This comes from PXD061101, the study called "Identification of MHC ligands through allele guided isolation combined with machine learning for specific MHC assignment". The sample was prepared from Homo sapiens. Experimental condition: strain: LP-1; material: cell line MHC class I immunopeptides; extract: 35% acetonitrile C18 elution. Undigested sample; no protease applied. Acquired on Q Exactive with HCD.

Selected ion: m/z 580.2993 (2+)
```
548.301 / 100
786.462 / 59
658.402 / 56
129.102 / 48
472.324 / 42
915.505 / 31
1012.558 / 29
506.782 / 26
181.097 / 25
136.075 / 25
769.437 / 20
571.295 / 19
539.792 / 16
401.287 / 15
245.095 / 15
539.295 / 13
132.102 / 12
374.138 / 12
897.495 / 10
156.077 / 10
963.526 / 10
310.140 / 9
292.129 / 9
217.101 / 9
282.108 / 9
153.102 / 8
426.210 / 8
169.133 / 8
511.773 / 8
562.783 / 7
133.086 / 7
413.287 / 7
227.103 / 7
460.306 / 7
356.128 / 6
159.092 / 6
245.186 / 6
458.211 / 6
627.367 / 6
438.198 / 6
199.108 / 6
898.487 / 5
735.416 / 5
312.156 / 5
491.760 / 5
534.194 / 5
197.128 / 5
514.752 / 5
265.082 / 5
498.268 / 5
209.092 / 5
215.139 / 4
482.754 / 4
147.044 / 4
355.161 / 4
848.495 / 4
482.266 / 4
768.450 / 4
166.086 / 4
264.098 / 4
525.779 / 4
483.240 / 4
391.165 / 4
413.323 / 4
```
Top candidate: M(+15.99)PEQWARLL
Reliability: confident, 99%
Mass error: -1.3 ppm
Explained intensity: 66%
Bond coverage: 8 of 8
Precursor neutral mass: 1158.584 Da
Stretches of unproven order: none
Assigned peaks: {"y1+": 132.102, "Imm-W": 159.092, "b2-CH4SO+": 181.097, "internal PE-CO": 199.108, "internal PE-H2O": 209.092, "a2+": 217.101, "internal PE": 227.103, "b2+": 245.095, "y2+": 245.186, "b3-CH4SO+": 310.140, "internal PEQ": 355.161, "b3-H2O+": 356.128, "b3+": 374.138, "y3+": 401.287, "b4-CH4SO+": 438.198, "b7++": 458.211, "y4+": 472.324, "y8-NH3++": 498.268, "y8++": 506.782, "b8++": 514.752, "p-CH4SO++": 548.301, "p-H2O++": 571.295, "y5+": 658.402, "y6-NH3+": 769.437, "y6+": 786.462, "y7-H2O+": 897.495, "y7+": 915.505, "y8+": 1012.558}